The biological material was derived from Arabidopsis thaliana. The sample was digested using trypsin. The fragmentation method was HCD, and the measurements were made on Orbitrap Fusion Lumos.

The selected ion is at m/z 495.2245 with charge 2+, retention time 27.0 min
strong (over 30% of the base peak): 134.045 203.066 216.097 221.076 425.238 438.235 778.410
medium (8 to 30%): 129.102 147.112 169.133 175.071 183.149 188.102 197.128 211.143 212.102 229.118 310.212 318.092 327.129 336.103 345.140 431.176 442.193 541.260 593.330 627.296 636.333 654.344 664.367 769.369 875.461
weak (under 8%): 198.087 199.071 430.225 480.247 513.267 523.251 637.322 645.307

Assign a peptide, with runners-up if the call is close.
NTEPVLDSD (secure)

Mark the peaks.
134.05 = y1, 169.13 = internal PV-CO, 188.10 = a2, 197.13 = internal PV, 198.09 = b2-H2O, 199.07 = b2-NH3, 203.07 = y2-H2O, 216.10 = b2, 221.08 = y2, 229.12 = internal LD, 310.21 = internal PVL, 318.09 = y3-H2O, 327.13 = b3-H2O, 336.10 = y3, 345.14 = b3, 425.24 = internal PVLD, 431.18 = y4-H2O, 442.19 = b4, 513.27 = a5, 523.25 = b5-H2O, 541.26 = b5, 627.30 = y6-H2O, 636.33 = b6-H2O, 637.32 = b6-NH3, 645.31 = y6, 654.34 = b6, 769.37 = b7

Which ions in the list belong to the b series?
b2, b3, b4, b5, b6 and b7.

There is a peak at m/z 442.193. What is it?
The ion b4 gives the peak at m/z 442.193; it corresponds to the first 4 residues (NTEP), charge 1+.